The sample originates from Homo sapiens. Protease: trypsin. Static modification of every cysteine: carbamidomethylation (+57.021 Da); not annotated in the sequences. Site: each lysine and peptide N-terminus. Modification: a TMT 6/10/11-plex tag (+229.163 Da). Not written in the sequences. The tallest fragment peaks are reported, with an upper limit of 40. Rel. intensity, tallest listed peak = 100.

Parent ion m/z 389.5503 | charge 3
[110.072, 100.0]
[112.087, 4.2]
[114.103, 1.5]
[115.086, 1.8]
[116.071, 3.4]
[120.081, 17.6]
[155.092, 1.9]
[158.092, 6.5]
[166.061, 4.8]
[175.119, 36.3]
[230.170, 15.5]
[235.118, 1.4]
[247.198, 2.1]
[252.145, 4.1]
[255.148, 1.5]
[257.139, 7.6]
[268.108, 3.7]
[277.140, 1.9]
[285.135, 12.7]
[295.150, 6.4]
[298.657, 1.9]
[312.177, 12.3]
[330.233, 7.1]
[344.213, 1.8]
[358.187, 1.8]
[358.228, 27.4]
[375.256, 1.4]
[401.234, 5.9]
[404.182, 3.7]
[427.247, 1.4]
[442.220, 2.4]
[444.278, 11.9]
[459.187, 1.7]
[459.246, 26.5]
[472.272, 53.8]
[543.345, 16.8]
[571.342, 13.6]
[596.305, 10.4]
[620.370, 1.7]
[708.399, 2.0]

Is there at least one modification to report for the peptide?
No, none to report.

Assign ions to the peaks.
y1 (175.119), y2 (312.177), y3 (459.246), y4 (596.305), y4++ (298.657), b1 (358.228), b2 (472.272), b3 (571.342), b4 (708.399), y1-NH3 (158.092), y2-NH3 (295.150), y3-NH3 (442.220), a1 (330.233), a2 (444.278), a3 (543.345), int HF-CO (257.139), int HF (285.135), immonium H (110.072), immonium R-NH3 (112.087), immonium F (120.081), cleaved tag (230.170)

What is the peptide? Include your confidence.
#1 QNVHFHR | near certain